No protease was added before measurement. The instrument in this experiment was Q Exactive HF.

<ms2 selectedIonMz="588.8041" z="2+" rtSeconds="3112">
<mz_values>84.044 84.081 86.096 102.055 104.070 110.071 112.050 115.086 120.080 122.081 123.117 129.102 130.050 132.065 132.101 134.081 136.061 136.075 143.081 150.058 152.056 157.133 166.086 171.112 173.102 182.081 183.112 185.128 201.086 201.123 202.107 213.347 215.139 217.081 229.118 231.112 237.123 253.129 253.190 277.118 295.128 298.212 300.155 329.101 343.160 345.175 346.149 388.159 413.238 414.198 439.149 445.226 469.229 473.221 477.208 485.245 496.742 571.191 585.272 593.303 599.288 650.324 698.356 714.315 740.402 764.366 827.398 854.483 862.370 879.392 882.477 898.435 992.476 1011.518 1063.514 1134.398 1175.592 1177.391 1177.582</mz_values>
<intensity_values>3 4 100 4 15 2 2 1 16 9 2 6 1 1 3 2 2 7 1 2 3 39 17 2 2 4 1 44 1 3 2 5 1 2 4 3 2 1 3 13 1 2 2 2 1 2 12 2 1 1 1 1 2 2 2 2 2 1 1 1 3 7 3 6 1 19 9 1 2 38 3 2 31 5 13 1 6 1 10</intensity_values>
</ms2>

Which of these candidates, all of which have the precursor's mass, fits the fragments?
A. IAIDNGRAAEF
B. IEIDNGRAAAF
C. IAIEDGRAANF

(A)
Matched b and y ions stand at 15 for A, 4 for B and 8 for C.

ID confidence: 99%
Assigned peaks:
ion	m/z
E-H2O immonium	84.044
L/I immonium	86.096
E immonium	102.055
int. AA-CO	115.086
F immonium	120.080
int. AA	143.081
a2	157.133
y1	166.086
b2	185.128
int. AE	201.086
int. ID-CO	201.123
int. ID	229.118
y2-H2O	277.118
y2	295.128
b3	298.212
int. AID	300.155
int. IDN	343.160
b4	413.238
int. AIDN	414.198
y9^2	496.742
y5	593.303
y6	650.324
b7	740.402
y7	764.366
a9	854.483
y8-NH3	862.370
y8	879.392
b9	882.477
y9	992.476
b10	1011.518
y10	1063.514